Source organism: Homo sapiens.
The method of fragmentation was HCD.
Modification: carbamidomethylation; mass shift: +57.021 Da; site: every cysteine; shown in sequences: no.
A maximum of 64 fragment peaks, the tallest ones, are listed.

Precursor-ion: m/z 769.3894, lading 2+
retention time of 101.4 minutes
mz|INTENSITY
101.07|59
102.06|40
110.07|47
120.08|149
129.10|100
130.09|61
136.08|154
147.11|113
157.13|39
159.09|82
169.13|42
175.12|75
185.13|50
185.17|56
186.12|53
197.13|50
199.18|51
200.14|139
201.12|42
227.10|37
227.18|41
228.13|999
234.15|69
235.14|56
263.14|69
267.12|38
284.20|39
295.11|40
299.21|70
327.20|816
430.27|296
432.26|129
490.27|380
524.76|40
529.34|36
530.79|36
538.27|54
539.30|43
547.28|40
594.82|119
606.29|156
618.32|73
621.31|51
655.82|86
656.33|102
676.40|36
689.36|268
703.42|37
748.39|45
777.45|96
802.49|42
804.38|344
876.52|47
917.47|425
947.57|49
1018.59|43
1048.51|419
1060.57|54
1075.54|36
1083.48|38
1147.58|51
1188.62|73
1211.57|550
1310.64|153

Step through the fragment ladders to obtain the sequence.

Charge 2+ and m/z 769.3894 put the neutral mass of the precursor at 1536.764 Da.

With water plus a proton (19.018) as the starting point, the y ladder from the C-terminus reads:
y1 147.11: +128.09 = K
y3 432.26: +285.15 = a gap, perhaps E + R, or V + W
y4 547.28: +115.02 = D
y5 618.32: +71.04 = A
y6 689.36: +71.04 = A
y7 804.38: +115.02 = D
y8 917.47: +113.09 = L/I
y9 1048.51: +131.04 = M
y10 1211.57: +163.06 = Y
y11 1310.64: +99.07 = V
Gap from the last y ion to MH+: 227.13 = a gap, perhaps A + R, or L/I + N, or Q + V

b ladder from the N-terminus, baseline proton = 1.007:
b2 228.13: +227.12 = a gap, perhaps A + R, or L/I + N, or Q + V
b3 327.20: +99.07 = V
b4 490.27: +163.07 = Y
b5 621.31: +131.04 = M

What the steps support is <227.12>VYMLDAAD<285.15>K; they leave the rest open. Mass does not tell L from I, so L stands for either.

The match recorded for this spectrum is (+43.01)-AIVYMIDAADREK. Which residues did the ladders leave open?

227.12: (+43.01)-AI, 227.127 by calculation
285.15: RE, 285.144 by calculation
The whole peptide comes to 1536.761 Da, against 1536.764 measured.

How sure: high
Annotation:
y1	147.11
y3	432.26
y4	547.28
y5	618.32
y6	689.36
y7	804.38
y8	917.47
y9	1048.51
y9(2+)	524.76
y10	1211.57
y10(2+)	606.29
y11	1310.64
y11(2+)	655.82
b2	228.13
b3	327.20
b4	490.27
b5	621.31
y1-18	129.10
y1-17	130.09
a2	200.14
a3	299.21
internal VY-28	235.14
internal VY	263.14
internal YM-28	267.12
internal YM	295.11
E immonium	102.06
Y immonium	136.08
y11(2+) M+1	656.33